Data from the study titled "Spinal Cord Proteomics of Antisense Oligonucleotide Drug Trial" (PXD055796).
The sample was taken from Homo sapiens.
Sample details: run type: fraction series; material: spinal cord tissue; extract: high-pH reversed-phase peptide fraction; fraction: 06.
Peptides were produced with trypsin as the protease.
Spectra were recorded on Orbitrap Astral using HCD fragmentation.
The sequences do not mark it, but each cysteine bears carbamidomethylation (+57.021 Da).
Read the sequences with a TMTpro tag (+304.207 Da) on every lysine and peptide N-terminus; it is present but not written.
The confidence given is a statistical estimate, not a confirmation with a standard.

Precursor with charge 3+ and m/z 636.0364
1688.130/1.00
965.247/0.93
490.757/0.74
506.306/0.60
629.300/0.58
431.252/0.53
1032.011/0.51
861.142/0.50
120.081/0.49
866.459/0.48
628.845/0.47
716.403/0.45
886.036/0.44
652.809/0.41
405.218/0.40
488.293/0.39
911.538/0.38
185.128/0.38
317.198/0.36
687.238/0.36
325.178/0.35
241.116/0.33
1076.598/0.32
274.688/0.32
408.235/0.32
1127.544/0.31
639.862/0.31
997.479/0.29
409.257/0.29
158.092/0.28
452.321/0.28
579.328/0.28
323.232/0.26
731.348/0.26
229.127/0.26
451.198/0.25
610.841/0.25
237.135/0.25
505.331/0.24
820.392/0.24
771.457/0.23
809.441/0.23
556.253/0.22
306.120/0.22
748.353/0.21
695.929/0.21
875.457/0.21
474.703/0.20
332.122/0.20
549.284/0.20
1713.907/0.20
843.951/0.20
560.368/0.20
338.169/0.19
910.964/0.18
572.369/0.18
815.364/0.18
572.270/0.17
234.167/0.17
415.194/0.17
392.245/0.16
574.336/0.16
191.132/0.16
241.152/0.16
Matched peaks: nothing assigned
Candidates, best first: no confident match
Observed mass: 1905.087 Da